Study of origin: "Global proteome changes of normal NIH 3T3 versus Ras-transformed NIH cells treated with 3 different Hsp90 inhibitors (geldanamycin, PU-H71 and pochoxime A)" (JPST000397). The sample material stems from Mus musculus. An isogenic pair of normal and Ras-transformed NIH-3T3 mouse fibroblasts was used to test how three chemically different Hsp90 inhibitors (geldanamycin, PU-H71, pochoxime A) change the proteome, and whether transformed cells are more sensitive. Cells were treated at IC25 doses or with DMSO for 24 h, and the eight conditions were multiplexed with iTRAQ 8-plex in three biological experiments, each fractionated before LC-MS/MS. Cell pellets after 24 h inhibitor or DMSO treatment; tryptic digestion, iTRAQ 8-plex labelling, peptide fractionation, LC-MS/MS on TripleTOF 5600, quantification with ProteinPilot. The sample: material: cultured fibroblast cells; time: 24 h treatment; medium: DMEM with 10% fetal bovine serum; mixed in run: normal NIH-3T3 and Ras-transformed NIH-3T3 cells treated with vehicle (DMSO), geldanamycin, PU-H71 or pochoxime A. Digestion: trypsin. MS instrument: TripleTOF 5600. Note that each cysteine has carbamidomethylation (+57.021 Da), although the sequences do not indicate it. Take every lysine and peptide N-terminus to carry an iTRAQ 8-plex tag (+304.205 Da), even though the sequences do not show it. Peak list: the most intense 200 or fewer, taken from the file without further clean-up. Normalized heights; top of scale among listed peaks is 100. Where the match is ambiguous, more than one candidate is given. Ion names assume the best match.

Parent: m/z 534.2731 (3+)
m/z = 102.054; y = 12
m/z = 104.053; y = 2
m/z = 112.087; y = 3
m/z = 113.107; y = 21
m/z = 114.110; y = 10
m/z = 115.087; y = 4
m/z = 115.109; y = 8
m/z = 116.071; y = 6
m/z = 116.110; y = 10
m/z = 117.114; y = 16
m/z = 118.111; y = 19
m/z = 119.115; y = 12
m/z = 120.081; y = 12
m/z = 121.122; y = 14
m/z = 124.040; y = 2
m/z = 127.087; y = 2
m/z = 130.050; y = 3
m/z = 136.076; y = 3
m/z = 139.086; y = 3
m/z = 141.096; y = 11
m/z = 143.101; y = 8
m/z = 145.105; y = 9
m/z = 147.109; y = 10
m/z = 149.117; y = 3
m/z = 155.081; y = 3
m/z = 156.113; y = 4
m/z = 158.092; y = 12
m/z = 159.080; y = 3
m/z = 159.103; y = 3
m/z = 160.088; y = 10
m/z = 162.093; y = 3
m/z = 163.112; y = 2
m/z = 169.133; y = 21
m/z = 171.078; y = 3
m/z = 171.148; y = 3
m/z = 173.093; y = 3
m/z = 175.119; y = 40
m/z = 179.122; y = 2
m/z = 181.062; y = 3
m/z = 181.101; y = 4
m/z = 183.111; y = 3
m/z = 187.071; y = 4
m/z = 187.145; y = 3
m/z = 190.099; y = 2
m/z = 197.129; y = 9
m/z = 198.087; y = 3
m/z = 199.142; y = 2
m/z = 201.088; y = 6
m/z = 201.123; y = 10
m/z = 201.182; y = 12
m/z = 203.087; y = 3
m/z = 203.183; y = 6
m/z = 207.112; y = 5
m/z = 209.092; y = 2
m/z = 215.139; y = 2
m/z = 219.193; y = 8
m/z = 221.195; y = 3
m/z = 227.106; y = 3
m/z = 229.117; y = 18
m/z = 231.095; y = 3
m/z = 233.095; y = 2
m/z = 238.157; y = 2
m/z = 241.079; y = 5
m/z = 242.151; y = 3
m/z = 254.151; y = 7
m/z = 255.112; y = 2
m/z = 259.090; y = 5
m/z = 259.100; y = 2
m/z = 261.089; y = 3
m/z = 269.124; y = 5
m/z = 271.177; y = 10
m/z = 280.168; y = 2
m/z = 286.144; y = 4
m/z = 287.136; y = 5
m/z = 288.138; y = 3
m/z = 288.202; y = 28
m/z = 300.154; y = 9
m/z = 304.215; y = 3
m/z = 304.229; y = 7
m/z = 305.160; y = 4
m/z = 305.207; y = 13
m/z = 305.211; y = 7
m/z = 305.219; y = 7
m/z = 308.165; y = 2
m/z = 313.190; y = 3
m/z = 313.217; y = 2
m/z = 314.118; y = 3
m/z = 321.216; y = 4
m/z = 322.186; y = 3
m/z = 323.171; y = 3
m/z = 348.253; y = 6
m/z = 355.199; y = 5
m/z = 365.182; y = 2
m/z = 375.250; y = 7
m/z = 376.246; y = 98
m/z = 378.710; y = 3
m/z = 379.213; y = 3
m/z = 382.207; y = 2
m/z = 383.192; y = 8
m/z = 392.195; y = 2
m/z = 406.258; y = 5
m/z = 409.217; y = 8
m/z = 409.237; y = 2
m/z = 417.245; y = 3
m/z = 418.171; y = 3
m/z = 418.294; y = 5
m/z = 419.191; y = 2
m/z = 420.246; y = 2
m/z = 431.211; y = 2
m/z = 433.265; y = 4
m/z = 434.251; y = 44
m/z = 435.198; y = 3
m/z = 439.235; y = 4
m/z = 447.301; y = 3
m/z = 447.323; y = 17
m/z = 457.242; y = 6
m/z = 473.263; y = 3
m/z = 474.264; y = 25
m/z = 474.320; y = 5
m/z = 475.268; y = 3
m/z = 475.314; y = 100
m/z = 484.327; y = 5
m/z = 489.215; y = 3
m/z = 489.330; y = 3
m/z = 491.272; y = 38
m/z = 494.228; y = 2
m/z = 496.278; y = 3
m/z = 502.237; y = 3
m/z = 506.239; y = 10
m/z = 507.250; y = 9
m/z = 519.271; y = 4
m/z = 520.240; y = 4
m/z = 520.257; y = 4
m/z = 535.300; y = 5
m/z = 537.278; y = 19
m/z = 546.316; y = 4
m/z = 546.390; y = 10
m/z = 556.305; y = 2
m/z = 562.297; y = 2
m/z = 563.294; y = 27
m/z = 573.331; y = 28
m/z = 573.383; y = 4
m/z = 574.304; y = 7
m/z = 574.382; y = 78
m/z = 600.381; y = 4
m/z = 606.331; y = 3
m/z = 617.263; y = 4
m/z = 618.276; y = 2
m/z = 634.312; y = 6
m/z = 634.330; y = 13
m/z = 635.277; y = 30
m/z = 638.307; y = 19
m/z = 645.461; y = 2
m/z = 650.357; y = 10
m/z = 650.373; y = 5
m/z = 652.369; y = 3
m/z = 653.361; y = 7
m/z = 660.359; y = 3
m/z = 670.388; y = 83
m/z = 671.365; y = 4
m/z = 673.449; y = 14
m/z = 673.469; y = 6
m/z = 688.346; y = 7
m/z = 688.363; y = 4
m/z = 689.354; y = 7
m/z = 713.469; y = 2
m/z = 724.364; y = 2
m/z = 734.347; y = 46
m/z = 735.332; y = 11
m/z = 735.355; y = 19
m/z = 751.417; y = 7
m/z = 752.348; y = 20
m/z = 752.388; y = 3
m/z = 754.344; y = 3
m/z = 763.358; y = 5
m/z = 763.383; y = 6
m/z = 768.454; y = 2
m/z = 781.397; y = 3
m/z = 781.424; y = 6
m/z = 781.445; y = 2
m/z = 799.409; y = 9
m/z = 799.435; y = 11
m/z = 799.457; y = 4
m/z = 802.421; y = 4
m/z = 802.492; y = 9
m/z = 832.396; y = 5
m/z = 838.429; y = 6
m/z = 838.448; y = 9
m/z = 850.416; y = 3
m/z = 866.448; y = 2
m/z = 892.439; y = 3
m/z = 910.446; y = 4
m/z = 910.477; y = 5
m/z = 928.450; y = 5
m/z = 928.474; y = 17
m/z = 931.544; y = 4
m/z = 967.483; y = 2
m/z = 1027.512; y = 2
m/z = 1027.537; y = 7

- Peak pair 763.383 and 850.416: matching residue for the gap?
  It works out to 87.033, which fits serine (S) (residue mass 87.032).

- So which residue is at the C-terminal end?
  R, that is, arginine.

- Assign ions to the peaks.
  y1+ = 175.119; y2+ = 322.186; y3+ = 409.217; y4+ = 537.278; y5+ = 650.357; y6+ = 751.417; y7+ = 838.448; y8+ = 967.483; b1+ = 434.251; b2+ = 563.294; b3+ = 634.330; b4+ = 763.383; b5+ = 850.416; y1-NH3+ = 158.092; y2-NH3+ = 305.160; y3-NH3+ = 392.195; y4-H2O+ = 519.271; y4-NH3+ = 520.257; b5-H2O+ = 832.396; a1+ = 406.258; a3+ = 606.331; imm. E = 102.054; imm. R-NH3 = 112.087; whole tag = 305.211; reporter ion = 113.107; reporter ion = 114.110; reporter ion = 115.109; reporter ion = 116.110; reporter ion = 117.114; reporter ion = 118.111; reporter ion = 119.115; reporter ion = 121.122

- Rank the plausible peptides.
  EEAESTLQSFR
Posterior probability: 99%

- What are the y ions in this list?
  y1, y2, y3, y4, y5, y6, y7 and y8.

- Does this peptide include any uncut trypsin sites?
  Zero.

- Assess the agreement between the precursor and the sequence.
  Theoretical m/z 534.2755; mass error -4.5 ppm.